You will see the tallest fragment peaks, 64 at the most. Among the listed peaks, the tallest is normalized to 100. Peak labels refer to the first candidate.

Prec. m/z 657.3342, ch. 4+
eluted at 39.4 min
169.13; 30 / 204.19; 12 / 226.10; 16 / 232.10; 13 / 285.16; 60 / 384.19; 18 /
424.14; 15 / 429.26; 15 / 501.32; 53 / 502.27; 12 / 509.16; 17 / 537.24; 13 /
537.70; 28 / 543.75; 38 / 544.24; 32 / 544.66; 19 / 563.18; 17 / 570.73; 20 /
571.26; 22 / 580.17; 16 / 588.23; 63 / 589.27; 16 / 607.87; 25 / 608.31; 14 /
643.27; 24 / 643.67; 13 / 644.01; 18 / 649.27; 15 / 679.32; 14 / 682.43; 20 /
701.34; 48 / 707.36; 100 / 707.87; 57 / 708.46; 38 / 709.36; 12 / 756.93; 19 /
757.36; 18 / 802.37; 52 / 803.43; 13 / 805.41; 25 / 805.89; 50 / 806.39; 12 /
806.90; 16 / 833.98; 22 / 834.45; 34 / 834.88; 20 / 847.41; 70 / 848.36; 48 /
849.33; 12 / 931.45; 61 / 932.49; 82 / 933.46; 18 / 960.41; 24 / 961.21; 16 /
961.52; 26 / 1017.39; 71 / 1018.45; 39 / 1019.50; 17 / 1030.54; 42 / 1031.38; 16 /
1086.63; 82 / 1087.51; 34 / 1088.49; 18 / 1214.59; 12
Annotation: 169.13 b2-H2O, 204.19 y2, 424.14 b8^2, 429.26 y5, 537.70 y19^3, 543.75 y12^2, 563.18 b5, 608.31 y14^2 or y7-NH3, 643.67 y15^2, 649.27 b21^3, 679.32 y16^2, 682.43 y8, 756.93 y18^2, 805.89 y19^2, 833.98 y20^2, 847.41 b8, 848.36 b8 isotope, 960.41 b9, 961.21 b9 isotope, 1017.39 b10, 1018.45 b10 isotope, 1086.63 y12, 1087.51 y12 isotope, 1214.59 y14
Top hit: GERGYP[+15.9949]GNIGPVGAAGAP[+15.9949]GPHGPVGPAGK
Estimated confidence: uncertain
Competing matches: GERGYP[+15.9949]GNIGPVGAAGAPGP[+15.9949]HGPVGPAGK - outside chance
Localization is not certain.
Neutral mass: 2625.308 Da

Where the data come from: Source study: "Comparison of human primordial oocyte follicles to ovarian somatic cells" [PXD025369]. The sample originates from Homo sapiens. Guanidine hydrochloride lysis, LysC/trypsin digestion, C18 desalting; label-free DDA on EASY-nLC 1200 with 50-cm C18 column coupled to Orbitrap Eclipse, HCD fragmentation with ion trap detection. Experimental condition: clinical group: ovarian surgery patients. The protease here was trypsin. Measured on Orbitrap Eclipse (HCD). Fragments were measured at unit resolution, so match them within 0.5 m/z.